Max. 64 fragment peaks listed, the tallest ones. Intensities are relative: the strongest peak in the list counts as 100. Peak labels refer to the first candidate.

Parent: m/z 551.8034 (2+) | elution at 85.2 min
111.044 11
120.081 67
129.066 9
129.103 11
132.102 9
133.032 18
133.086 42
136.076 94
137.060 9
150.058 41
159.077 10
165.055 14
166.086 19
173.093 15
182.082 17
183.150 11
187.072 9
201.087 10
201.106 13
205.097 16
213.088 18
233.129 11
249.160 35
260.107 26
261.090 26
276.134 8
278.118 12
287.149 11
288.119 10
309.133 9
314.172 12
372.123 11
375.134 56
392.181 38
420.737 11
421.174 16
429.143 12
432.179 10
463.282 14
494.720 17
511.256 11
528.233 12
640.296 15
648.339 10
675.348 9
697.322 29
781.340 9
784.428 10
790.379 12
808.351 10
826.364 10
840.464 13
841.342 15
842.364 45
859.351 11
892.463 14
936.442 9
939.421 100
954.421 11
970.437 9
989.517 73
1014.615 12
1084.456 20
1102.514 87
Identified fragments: y1 = 150.058, y5 = 648.339, y7 = 892.463, y8 = 989.517, b7 = 840.464, b7++ = 420.737, a2 = 183.150
Candidate: LPMLEKQLM
P(correct): 90%
Modifications: none
Chemical formula: C49H87N11O13S2
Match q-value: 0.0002
Protein match: Nucleolar protein 6 (NOL6, Q9H6R4)
Residues: 981-989
Species: Homo sapiens
Measured neutral mass: 1101.592 Da
Order not shown by the fragments: M3-L4, E5-Q7

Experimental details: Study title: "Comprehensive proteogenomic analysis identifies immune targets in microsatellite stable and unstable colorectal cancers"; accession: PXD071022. Source species: Homo sapiens. Conditions of this sample: material: primary tumor tissue (rectum); clinical group: rectum adenocarcinoma; extract: HLA class I peptides (W6/32 immunoprecipitation). Peptides analyzed as is, no protease digest. The experiment used Orbitrap Ascend as its mass spectrometer.